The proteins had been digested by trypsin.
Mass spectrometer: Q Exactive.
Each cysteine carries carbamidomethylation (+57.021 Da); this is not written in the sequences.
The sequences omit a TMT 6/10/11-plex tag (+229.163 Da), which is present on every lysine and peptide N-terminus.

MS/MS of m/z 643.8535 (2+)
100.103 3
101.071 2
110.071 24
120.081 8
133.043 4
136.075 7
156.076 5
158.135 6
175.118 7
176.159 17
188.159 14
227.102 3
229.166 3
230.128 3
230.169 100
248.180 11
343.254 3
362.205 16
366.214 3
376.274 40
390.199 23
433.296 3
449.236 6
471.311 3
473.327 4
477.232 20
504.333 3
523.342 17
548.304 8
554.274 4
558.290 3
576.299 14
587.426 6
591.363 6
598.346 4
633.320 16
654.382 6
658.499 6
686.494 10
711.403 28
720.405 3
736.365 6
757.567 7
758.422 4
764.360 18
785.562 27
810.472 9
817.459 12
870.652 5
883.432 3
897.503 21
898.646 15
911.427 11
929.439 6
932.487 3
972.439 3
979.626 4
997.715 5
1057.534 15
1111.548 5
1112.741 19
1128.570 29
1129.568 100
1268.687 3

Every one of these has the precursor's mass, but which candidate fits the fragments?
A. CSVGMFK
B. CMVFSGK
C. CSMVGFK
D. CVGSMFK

A

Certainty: 0.99
Fragment annotation: 120.081 is F immonium, 133.043 is C(cam) immonium, 230.169 is cleaved tag, 362.205 is a1, 376.274 is y1, 390.199 is b1, 449.236 is a2, 477.232 is b2, 523.342 is y2, 548.304 is a3, 558.290 is b3-H2O, 576.299 is b3, 633.320 is b4, 654.382 is y3, 711.403 is y4, 736.365 is a5, 764.360 is b5, 810.472 is y5, 883.432 is a6, 897.503 is y6, 911.427 is b6